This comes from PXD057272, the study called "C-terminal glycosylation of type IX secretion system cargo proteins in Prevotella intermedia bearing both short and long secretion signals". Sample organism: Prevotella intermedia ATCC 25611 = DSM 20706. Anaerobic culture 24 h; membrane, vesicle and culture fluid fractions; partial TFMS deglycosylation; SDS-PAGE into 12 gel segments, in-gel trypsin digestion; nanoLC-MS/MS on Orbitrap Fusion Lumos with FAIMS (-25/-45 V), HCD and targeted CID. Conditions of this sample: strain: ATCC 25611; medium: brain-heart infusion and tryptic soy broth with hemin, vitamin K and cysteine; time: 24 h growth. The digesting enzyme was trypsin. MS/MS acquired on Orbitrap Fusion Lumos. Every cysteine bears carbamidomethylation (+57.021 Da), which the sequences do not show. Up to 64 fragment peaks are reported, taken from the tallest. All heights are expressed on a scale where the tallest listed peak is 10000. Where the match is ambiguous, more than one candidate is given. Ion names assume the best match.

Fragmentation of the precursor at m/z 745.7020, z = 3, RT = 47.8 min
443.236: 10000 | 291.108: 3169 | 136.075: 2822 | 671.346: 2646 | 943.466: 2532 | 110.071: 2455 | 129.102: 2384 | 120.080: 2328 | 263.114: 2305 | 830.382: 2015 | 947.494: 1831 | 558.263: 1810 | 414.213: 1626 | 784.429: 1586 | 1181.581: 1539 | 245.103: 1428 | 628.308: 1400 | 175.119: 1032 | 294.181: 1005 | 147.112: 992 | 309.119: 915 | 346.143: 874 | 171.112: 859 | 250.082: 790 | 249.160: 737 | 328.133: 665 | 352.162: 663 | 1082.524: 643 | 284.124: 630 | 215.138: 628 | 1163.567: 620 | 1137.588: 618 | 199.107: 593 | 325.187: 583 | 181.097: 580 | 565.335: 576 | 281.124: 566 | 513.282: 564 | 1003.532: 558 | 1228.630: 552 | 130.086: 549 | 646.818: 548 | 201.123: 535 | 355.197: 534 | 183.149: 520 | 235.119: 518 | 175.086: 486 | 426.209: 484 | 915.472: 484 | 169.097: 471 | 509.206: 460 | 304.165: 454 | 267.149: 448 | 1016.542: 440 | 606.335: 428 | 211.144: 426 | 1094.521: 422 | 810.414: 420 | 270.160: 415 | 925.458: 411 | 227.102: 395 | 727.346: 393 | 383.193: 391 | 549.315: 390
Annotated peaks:
110.071 Imm-H
136.075 Imm-Y
171.112 internal-PT-CO
175.119 y1
181.097 internal-PT-H2O
183.149 internal-IP-CO
199.107 internal-PT
211.144 internal-IP
249.160 a2
328.133 internal-PTM[Oxidation]-H2O
346.143 internal-PTM[Oxidation]
352.162 internal-HVD
414.213 b3
426.209 y4-NH3
443.236 y4
509.206 internal-PTM[Oxidation]Y
513.282 b4
558.263 y5
628.308 b5
646.818 y11^2
671.346 y6
784.429 y7
830.382 b6
915.472 a7
925.458 b7-H2O
943.466 b7
947.494 y8
1094.521 y9
1228.630 y11-CH4SO
What it could be: {"LYHVDW[Oxidation]IPTM[Oxidation]YLIDPNGR": "highly likely, 90%"}
Formula: C103H151N25O29S | Monoisotopic mass: 2234.0830 Da | Mass error: +0.5 ppm | Intensity explained: 58% | Backbone bonds with an ion: 12 of 17 | Observed mass: 2234.084 Da | Order not fixed by the main ion series: L1-H3, P8-T9, P15-G17